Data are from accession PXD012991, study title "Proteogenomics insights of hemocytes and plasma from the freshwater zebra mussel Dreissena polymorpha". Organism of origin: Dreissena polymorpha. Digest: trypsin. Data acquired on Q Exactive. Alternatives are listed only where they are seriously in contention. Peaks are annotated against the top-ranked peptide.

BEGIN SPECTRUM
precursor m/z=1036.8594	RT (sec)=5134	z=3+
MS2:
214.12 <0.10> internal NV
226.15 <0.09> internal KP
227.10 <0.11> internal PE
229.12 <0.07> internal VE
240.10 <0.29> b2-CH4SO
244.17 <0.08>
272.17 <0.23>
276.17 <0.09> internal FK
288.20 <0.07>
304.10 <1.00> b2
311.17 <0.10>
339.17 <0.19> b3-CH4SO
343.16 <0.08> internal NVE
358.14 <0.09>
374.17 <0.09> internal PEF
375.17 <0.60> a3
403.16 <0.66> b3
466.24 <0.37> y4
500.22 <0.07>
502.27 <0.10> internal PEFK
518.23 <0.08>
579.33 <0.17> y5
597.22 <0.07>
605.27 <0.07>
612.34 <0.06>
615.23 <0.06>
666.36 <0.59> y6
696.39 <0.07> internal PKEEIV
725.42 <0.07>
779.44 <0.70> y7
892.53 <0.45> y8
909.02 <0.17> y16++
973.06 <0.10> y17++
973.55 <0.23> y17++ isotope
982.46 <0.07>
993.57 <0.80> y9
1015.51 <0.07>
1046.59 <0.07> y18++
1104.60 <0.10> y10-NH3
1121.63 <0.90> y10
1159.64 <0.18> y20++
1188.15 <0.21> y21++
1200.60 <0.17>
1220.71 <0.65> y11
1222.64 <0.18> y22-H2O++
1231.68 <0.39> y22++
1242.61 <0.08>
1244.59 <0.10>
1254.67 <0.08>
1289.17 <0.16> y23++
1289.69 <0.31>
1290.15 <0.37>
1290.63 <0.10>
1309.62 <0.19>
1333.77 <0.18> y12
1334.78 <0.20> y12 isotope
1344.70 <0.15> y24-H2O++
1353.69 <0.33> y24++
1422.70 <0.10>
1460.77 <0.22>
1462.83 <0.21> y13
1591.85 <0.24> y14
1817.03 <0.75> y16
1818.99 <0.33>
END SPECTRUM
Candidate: (ac)-M(ox)NVEDSGPEFKPKEEIVQTLLSLGFSR
Est. probability: 0.99
Chemical formula: C137H218N34O46S; Explained intensity: 79%; Bond coverage: 20 of 26; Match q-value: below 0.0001; Precursor neutral mass: 3107.556 Da